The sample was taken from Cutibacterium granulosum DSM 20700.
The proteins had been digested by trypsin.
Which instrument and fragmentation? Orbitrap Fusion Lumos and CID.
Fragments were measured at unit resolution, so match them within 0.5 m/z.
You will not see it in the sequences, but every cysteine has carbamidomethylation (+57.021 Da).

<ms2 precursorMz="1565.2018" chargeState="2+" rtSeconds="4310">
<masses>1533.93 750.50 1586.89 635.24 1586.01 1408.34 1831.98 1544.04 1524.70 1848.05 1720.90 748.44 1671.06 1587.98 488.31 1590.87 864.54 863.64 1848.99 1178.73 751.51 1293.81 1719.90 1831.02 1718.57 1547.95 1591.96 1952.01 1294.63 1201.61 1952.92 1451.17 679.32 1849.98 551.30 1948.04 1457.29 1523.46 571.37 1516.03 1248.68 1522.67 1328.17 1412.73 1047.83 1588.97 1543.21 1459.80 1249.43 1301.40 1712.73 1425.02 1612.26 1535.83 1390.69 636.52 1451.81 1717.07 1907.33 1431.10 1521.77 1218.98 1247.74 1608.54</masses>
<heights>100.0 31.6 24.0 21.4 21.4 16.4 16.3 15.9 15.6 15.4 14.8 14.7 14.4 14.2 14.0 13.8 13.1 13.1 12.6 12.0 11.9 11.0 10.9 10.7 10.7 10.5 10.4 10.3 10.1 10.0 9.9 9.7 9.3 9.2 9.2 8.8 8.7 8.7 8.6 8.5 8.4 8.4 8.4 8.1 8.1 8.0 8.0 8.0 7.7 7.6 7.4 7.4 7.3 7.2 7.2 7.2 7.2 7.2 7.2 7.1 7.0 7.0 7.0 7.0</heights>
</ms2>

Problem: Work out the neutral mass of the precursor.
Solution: Computed: 3128.389 Da. Method: (m/z − 1.00728) × 2.

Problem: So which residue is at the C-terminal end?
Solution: Lysine, written K.

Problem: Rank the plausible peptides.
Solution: (-17.03)-QTGFAM(+15.99)LCSSTVQECHDMALIAQTATMK
Confidence: 0.99

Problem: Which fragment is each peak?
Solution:
488.31: b5
551.30: y5
635.24: b6
679.32: y6
748.44: b7
750.50: y7
751.51: y7 iso1
863.64: y8
1047.83: y10
1178.73: y11
1293.81: y12
1294.63: y12 iso1
1412.73: y13-H2O
1521.77: b14-H2O
1522.67: b14-NH3
1590.87: y14
1591.96: y14 iso1
1719.90: y15
1848.05: y16
1848.99: y16 iso1
1952.01: b17
1952.92: b17 iso1